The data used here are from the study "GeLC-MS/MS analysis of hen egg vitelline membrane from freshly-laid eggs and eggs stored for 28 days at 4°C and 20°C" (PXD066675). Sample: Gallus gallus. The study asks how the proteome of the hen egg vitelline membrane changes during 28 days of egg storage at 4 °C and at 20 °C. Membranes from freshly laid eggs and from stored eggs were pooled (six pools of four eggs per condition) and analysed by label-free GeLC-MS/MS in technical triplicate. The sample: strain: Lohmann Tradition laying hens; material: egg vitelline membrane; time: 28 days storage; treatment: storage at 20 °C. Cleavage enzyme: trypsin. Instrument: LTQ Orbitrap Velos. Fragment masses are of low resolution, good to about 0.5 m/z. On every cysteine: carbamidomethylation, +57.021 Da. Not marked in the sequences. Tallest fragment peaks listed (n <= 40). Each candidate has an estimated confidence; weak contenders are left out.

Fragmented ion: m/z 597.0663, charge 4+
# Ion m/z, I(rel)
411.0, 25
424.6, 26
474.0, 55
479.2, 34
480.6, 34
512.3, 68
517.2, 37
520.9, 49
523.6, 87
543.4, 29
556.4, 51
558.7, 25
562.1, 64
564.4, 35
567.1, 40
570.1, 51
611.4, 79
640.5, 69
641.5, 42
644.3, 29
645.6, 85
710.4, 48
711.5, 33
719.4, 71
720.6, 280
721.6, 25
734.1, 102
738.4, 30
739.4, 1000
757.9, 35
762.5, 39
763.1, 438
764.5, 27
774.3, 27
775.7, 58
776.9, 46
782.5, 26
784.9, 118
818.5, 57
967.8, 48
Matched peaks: y4 512.3, y5 +V 611.4, y6 +V 710.4, y11^2+ 640.5, y12^2+ +C 720.6, y13^3+ +Q 523.6, y17^3+ 645.6, y20^3+ +GSH 739.4, y21^3+ +A 763.1, b8 719.4, b9 +V 818.5
Likeliest peptide: VAGSHPVAVQCQEAQLVVTVHR (almost certain)
Modified residues: only the fixed ones
Theoretical neutral mass: 2384.2383 Da
Mass error: -0.9 ppm
Intensity explained: 65%
Backbone bonds with an ion: 10 of 21
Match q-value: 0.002
Protein: Zona pellucida sperm-binding protein 3 (ZP3, P79762)
Termini: one end was not made by the enzyme
Order taken from the database: G3-H5, P6-A8, Q12-L16, T19-R22